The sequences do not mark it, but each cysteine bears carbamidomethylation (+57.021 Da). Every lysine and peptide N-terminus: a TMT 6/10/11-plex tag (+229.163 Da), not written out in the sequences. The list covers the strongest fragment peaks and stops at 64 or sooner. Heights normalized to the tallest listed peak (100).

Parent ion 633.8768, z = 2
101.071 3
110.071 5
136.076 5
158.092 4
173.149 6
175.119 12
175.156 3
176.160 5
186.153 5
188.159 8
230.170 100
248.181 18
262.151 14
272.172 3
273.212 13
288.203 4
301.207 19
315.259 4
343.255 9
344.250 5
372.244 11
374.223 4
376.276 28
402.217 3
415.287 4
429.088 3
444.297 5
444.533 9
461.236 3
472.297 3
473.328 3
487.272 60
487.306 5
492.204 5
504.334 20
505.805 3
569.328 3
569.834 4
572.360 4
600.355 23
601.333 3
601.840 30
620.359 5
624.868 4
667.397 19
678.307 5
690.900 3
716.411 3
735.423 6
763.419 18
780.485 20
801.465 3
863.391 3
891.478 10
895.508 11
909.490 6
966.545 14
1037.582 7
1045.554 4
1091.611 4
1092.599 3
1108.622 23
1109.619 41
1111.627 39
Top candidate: AADIYQK 0.60; or AAIDYQK 0.15
The peaks leave doubt about the order of one residue pair.
Interpreted peaks (best match): imm. Q (101.071), imm. Y (136.076), intact tag (230.170), a1 (273.212), b1 (301.207), a2 (344.250), b2 (372.244), y1 (376.276), b3 (487.272), y2-17 (487.306), y2 (504.334), a4 (572.360), b4 (600.355), parent-18^2 (624.868), y3 (667.397), a5 (735.423), b5 (763.419), y4 (780.485), b6 (891.478), y5 (895.508), y6 (966.545)

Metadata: The sample is from Rattus norvegicus. Enzyme: trypsin. Data acquired on LTQ Orbitrap Elite.